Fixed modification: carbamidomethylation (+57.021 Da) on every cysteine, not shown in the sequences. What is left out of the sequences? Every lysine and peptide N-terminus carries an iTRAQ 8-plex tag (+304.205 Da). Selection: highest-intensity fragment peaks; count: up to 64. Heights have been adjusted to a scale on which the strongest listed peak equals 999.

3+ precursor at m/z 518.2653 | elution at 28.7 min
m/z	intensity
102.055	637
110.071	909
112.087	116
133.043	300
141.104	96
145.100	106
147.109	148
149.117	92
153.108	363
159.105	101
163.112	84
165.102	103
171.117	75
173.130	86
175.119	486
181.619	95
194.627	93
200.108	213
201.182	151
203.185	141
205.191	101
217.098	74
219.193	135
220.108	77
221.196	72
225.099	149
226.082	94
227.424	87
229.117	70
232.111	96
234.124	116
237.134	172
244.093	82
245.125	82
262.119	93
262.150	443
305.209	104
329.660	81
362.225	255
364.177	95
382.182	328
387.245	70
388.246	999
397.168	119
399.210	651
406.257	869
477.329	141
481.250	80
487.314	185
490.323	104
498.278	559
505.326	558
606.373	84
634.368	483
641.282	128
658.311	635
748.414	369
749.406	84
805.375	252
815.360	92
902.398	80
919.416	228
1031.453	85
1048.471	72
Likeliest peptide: TVENFCVHSR (confidence 99%)
Formula: C59[13C]7H105N20[15N]O20S
Monoisotopic mass: 1551.7771 Da
Error: -1.9 ppm
Share of listed intensity explained: 70%
Order taken from the database: none
Explained peaks:
110.071: imm H
406.257: b1
399.210: y3
102.055: imm E
658.311: y5
498.278: y4
505.326: b2
175.119: y1
634.368: b3
262.150: y2
748.414: b4
382.182: y3-17
133.043: imm C(cam)
805.375: y6
919.416: y7
200.108: y3^2
487.314: b2-18
237.134: VH internal
225.099: HS internal
477.329: a2
641.282: y5-17
112.087: imm R-17
234.124: NF-28 internal
226.082: EN-18 internal
262.119: NF internal
1031.453: y8-17
606.373: a3
244.093: EN internal
245.125: y2-17
329.660: y5^2
481.250: y4-17
902.398: y7-17
1048.471: y8
229.117: VE internal

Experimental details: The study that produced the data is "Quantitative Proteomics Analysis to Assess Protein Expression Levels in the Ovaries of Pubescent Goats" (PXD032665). Sample organism: Capra hircus. The sample: strain: Anhui white goat; material: ovary; itraq mix: prepubertal and pubertal ovaries. Protein cleavage by trypsin. Recorded on Q Exactive HF.